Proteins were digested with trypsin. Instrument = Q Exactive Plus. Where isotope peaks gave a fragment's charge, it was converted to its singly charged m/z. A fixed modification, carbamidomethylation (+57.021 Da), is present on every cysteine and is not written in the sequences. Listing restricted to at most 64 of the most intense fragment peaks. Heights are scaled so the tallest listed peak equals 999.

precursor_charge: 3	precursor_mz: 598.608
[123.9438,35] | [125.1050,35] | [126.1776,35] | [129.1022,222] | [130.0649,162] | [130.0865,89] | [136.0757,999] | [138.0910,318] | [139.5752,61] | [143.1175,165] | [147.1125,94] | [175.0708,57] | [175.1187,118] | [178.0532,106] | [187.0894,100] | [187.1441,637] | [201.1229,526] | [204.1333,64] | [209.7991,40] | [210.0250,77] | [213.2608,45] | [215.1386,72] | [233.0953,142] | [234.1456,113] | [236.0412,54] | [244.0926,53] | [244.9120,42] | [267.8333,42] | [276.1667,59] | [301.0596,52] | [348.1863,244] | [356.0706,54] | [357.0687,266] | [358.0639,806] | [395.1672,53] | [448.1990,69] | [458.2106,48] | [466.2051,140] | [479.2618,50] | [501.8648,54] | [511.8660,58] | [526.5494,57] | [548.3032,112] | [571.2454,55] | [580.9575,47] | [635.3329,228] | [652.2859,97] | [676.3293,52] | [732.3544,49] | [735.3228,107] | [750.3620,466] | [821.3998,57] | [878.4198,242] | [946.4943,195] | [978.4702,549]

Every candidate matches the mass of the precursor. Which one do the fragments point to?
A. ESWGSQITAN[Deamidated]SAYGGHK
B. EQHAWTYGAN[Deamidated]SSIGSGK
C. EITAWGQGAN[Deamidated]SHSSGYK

Final answer: B, EQHAWTYGAN[Deamidated]SSIGSGK. The b and y ion matches total 1 for A, 11 for B and 1 for C.

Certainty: 99%
Fragment ions:
mz,ion
129.1022,y1-H2O
130.0865,y1-NH3
136.0757,Y immonium
147.1125,y1
204.1333,y2
244.0926,internal-GAN[Deamidated]
348.1863,y4
395.1672,b3
466.2051,b4
548.3032,y6
635.3329,y7
652.2859,b5
732.3544,y8-H2O
735.3228,b6-H2O
750.3620,y8
821.3998,y9
878.4198,y10